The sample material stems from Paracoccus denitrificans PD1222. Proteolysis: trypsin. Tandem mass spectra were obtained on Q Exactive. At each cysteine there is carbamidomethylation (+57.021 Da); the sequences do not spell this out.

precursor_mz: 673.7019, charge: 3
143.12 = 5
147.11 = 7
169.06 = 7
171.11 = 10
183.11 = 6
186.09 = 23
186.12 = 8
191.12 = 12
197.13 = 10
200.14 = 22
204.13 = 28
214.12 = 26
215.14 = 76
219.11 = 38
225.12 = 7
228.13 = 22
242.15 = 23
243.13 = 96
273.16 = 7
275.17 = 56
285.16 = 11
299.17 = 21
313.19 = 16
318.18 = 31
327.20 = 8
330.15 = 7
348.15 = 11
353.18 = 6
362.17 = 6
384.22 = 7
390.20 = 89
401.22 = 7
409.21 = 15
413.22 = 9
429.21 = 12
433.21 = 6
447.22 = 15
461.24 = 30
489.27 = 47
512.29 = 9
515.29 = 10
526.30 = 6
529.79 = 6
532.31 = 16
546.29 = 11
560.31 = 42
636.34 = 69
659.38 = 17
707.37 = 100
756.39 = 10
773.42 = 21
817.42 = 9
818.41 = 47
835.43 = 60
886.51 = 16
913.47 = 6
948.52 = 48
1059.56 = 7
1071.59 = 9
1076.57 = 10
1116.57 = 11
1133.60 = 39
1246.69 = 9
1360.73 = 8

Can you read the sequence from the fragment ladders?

Precursor (3+) at m/z 673.7019: neutral mass 2018.084 Da.

Starting from water plus a proton (19.018), the y series reads from the C-terminus:
y1 147.11: +128.09 = K
y2 204.13: +57.02 = G
y3 275.17: +71.04 = A
y5 489.27: +214.10 = maybe D + V; order not shown
y6 636.34: +147.07 = F
y7 707.37: +71.03 = A
y8 835.43: +128.06 = Q
y9 948.52: +113.09 = L/I
y10 1076.57: +128.05 = Q
y11 1133.60: +57.03 = G
y12 1246.69: +113.09 = L/I
y13 1360.73: +114.04 = N
How far from the last y ion to MH+? 658.36 = an open gap

We read the b series from the N-terminus, starting from a proton (1.007):
b2 243.13: +242.12 = maybe E + L/I, or K + N; order not shown
b3 390.20: +147.07 = F
b4 461.24: +71.04 = A
b5 560.31: +99.07 = V
b6 659.38: +99.07 = V
b7 773.42: +114.04 = N
b8 886.51: +113.09 = L/I
b10 1071.59: +185.08 = maybe A + N, or G + Q; order not shown

Reading, N- to C-terminus: (242.12 Da)FAVVNLGQLQAF(214.10 Da)AGK (unresolved stretches are given as masses). Leu and Ile weigh the same, so both are written L.

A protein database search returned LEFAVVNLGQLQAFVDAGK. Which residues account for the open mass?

Gap 242.12 -> LE (242.127)
Gap 214.10 -> VD (214.095)
Its calculated mass is 2018.084 Da, and the precursor gives 2018.084.

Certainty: near certain
Fragment assignments: 147.11 -> y1, 204.13 -> y2, 275.17 -> y3, 489.27 -> y5, 636.34 -> y6, 707.37 -> y7, 835.43 -> y8, 948.52 -> y9, 1076.57 -> y10, 1133.60 -> y11, 1246.69 -> y12, 1360.73 -> y13, 243.13 -> b2, 390.20 -> b3, 461.24 -> b4, 560.31 -> b5, 659.38 -> b6, 773.42 -> b7, 886.51 -> b8, 1071.59 -> b10, 186.12 -> y2-H2O, 817.42 -> y8-H2O, 818.41 -> y8-NH3, 409.21 -> y8-H2O^2, 529.79 -> y10-H2O^2, 1116.57 -> y11-NH3, 225.12 -> b2-H2O, 756.39 -> b7-NH3, 215.14 -> a2, 532.31 -> a5, 143.12 -> internal-AV-CO, 171.11 -> internal-AV, 186.09 -> internal-GQ, 191.12 -> internal-FA-CO, 200.14 -> internal-NL-CO, 214.12 -> internal-VN, 219.11 -> internal-FA, 228.13 -> internal-NL, 242.15 -> internal-QL, 285.16 -> internal-NLG, 299.17 -> internal-LGQ, 313.19 -> internal-VVN, 318.18 -> internal-FAV, 327.20 -> internal-VNL, 330.15 -> internal-EFA-H2O, 348.15 -> internal-EFA, 362.17 -> internal-FVD, 384.22 -> internal-AVVN, 413.22 -> internal-NLGQ, 433.21 -> internal-AFVD, 447.22 -> internal-EFAV